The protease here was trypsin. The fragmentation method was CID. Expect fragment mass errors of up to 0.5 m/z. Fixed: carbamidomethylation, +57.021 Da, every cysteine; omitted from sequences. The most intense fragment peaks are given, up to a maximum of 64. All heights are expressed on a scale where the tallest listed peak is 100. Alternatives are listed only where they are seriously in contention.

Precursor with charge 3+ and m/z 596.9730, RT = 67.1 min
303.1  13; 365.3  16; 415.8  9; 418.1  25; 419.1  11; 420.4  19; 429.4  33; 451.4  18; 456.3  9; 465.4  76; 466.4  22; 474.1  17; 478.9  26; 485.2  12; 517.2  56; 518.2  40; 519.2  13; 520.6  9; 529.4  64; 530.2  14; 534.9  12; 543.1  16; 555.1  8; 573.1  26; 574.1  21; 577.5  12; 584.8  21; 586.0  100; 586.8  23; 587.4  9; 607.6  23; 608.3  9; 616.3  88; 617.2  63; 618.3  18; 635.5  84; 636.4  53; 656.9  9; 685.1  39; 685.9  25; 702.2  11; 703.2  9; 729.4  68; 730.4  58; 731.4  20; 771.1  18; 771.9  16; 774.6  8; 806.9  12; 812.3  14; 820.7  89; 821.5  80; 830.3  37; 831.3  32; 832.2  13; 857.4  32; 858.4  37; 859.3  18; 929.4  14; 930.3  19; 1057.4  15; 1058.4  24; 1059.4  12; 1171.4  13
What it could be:
* CPEMVLQLSLSSATPR (prob. 90%)
Theoretical neutral mass: 1787.8910 Da | Explained intensity: 7% | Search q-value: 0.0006 | Order taken from the database: C1-Q7, L8-S9, S11-R16
Peak assignments: 618.3 y6; 731.4 y7; 858.4 b7; 577.5 b10-H2O++; 530.2 y10++ or b9++; 859.3 b7 M+1